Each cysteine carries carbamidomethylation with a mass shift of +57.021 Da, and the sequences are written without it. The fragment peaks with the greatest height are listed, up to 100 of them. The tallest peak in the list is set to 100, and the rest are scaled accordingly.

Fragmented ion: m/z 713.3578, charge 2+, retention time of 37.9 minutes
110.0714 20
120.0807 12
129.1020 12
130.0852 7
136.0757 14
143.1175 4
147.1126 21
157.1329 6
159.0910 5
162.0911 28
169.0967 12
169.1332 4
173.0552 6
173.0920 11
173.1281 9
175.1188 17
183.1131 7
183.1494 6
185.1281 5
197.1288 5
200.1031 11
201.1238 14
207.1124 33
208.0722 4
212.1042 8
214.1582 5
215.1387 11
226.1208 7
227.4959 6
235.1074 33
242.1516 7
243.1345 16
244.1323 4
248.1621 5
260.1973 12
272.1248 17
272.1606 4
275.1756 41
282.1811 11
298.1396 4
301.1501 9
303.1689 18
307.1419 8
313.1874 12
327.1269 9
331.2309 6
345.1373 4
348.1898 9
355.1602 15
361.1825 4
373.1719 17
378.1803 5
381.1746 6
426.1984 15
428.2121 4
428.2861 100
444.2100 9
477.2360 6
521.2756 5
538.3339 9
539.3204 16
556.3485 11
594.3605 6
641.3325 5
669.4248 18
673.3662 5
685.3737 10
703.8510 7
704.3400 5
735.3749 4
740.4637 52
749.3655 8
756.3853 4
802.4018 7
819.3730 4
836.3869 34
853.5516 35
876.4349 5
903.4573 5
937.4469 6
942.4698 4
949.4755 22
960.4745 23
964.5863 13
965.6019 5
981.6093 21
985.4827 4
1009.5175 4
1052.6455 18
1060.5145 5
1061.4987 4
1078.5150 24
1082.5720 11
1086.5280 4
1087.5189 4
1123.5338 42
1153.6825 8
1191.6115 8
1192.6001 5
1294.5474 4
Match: SFIEISNNCLTK [near certain, 99%]
PTMs: only the fixed ones; Formula: C61H100N16O21S; Calculated mass: 1424.6970 Da; Intensity explained: 22%; Backbone bonds with an ion: 8 of 11; Stretches of unproven order: S1-F2, C9-L10
Assignments:
| m/z | ion |
|---|---|
| 147.1126 | y1 +K |
| 248.1621 | y2 +T |
| 521.2756 | y4 +CL |
| 749.3655 | y6 +NN |
| 836.3869 | y7 +S |
| 949.4755 | y8 +I |
| 1078.5150 | y9 +E |
| 1191.6115 | y10 +I |
| 235.1074 | b2 +SF |
| 348.1898 | b3 +I |
| 477.2360 | b4 +E |
| 129.1020 | y1-18 |
| 130.0852 | y1-17 |
| 819.3730 | y7-17 |
| 1060.5145 | y9-18 |
| 1061.4987 | y9-17 |
| 207.1124 | a2 |
| 704.3400 | parent-18^2 |
| 444.2100 | int EISN |
| 120.0807 | imm(F) |

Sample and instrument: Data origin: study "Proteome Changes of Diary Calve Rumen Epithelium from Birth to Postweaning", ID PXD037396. The sample originates from Bos taurus. Recorded for this sample: strain: Holstein; material: rumen epithelium. Peptides were generated by digestion with trypsin. Spectra from Q Exactive HF, fragmentation method HCD.